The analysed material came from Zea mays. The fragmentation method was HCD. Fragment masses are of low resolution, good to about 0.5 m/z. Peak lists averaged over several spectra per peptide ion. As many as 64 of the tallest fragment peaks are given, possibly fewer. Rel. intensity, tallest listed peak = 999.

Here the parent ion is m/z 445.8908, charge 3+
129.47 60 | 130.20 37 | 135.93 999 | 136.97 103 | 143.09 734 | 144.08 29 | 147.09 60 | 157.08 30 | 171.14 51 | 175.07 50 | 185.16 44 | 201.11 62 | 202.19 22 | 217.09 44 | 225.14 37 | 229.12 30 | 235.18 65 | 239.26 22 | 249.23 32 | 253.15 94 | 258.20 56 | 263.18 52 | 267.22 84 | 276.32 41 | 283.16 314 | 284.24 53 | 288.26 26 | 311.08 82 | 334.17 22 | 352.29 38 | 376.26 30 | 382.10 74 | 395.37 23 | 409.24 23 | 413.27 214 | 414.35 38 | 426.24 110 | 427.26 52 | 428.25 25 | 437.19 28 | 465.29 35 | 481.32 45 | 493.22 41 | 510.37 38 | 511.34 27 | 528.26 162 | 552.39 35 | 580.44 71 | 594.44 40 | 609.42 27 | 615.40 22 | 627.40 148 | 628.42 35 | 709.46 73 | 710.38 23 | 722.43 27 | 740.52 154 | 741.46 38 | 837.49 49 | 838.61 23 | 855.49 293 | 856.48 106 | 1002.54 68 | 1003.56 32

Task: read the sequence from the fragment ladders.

The precursor's neutral mass is 1334.651 Da, given m/z 445.8908 and charge 3+.

Stepping through the y ions from the C-terminus, beginning from water plus a proton (19.018):
y1 147.09: +128.07 = K/Q
y2 276.32: +129.23 = E
y3 413.27: +136.95 = H
y4 528.26: +114.99 = D
y5 627.40: +99.14 = V
y6 740.52: +113.12 = L/I
y7 855.49: +114.97 = D
y8 1002.54: +147.05 = F
From the final y ion to the whole peptide (MH+): 333.12 = maybe F + W, or M(+15.99) + W; order not shown

b series, N-terminal end first, starting from the mass of a proton (1.007):
b2 171.14: +170.13 = maybe A + V, or G + L/I; order not shown
b3 334.17: +163.03 = Y
b4 481.32: +147.15 = F
b6 709.46: +228.14 = maybe D + L/I, or E + V, or M + P, or N + N; order not shown

Reading, N- to C-terminus: [170.13 Da]YFDLVDHE(K/Q) (unresolved stretches are given as masses). L is written for L/I.

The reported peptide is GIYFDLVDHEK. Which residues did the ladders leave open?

GI accounts for the 170.13 gap (calc. 170.106).
The whole peptide comes to 1334.651 Da, against 1334.651 measured.

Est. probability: 99%
Peak identities:
imm Y 135.93
a2 143.09
y7 855.49
y3 413.27
y4 528.26
y6 740.52
y5 627.40
y7 13C 856.48
b6 709.46
y8 1002.54
y1 147.09
y2-H2O 258.20
b2 171.14
y7-H2O 837.49
b4 481.32
y2 276.32
y3 13C 414.35
y6 13C 741.46
y5 13C 628.42
y8 13C 1003.56
y7-H2O 13C 838.61
b6 13C 710.38
b3 334.17